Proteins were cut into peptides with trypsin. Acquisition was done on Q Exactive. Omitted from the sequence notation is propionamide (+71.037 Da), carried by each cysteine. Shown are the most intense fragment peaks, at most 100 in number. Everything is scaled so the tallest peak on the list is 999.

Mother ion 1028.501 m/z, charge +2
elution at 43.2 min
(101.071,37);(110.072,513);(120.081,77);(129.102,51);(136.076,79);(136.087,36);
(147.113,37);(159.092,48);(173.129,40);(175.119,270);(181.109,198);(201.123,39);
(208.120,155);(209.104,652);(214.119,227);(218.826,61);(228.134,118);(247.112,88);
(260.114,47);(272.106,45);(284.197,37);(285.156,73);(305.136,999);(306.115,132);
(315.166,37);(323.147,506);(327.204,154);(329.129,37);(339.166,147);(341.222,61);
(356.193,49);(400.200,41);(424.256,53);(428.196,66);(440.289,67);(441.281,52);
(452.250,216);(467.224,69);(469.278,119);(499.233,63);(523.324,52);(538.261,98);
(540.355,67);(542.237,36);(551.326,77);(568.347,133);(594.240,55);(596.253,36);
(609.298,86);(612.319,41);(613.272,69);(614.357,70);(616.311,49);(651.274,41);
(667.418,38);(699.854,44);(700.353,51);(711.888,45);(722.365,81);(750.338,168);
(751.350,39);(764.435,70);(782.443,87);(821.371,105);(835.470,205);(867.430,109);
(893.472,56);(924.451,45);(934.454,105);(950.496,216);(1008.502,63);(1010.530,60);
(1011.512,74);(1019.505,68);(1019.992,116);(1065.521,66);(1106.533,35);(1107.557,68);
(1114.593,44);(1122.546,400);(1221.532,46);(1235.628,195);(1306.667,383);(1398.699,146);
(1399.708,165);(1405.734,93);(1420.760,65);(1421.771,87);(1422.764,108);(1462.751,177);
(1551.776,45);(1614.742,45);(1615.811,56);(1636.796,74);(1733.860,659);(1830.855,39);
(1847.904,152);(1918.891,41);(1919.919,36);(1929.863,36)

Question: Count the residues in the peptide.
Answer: Residue count: 19.

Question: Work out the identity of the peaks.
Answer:
175.12 y1
467.22 y3
538.26 y4
609.30 y5
835.47 y7
950.50 y8
1065.52 y9
1122.55 y10
1235.63 y11
1306.67 y12
1405.73 y13
1462.75 y14
1636.80 y15
1733.86 y16
867.43 y16++
1847.90 y17
924.45 y17++
209.10 b2
323.15 b3
594.24 b5
651.27 b6
750.34 b7
821.37 b8
934.45 b9
1221.53 b12
1830.86 y17-NH3
305.14 b3-H2O
306.12 b3-NH3
751.35 b15-NH3++
181.11 a2
1019.51 precursor-H2O++
1019.99 precursor-NH3++
228.13 int GVA
272.11 int PC
284.20 int VAI
329.13 int PCG
428.20 int PCGV
499.23 int PCGVA
612.32 int PCGVAI
110.07 imm(H)
136.08 imm(Y)

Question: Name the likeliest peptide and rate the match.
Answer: HANPCGVAIGDDILAAYER
P(correct): 99%

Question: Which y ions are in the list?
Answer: y1, y3, y4, y5, y7, y8, y9, y10, y11, y12, y13, y14, y15, y16 and y17.